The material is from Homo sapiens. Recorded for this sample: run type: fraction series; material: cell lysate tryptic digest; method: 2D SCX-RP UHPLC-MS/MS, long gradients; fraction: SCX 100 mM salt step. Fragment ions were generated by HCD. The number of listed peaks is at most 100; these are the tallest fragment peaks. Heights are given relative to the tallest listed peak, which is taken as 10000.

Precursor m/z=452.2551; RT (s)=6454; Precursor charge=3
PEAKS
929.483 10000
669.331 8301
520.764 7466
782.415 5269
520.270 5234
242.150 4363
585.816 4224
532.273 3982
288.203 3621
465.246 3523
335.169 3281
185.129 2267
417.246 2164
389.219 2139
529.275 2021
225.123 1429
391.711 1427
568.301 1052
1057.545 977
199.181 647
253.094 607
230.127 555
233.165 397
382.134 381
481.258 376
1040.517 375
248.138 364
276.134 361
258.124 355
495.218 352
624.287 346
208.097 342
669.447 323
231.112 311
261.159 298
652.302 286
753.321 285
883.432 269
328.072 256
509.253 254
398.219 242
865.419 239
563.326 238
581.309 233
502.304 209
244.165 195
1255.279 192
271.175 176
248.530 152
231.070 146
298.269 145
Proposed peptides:
  AIIQFLHDQ(deam)LR, high
Modified residues: deamidation on Q9; Elemental formula: C62H99N17O17; Share of listed intensity explained: 90%; From protein: Small glutamine-rich tetratricopeptide repeat-containing protein alpha (SGTA, O43765); Location: 10-20
Assigned peaks: 929.483 is y7+, 669.331 is y5+, 520.764 is y8-NH3++, 782.415 is y6+, 520.270 is y8-H2O++, 242.150 is int(IQ), 585.816 is y9++, 532.273 is y4+, 288.203 is y2+, 465.246 is y7++, 335.169 is y5++, 185.129 is b2+, 417.246 is y3+, 389.219 is int(IQF), 529.275 is y8++, 391.711 is y6++, 1057.545 is y8+, 253.094 is int(HD), 233.165 is int(FL-CO), 382.134 is int(HDQ(deam)), 1040.517 is y8-NH3+, 248.138 is int(QF-CO), 276.134 is int(QF), 258.124 is y4-NH3++, 495.218 is int(LHDQ(deam)), 261.159 is int(FL), 652.302 is y5-NH3+, 398.219 is int(FLH), 502.304 is int(IIQF), 271.175 is y2-NH3+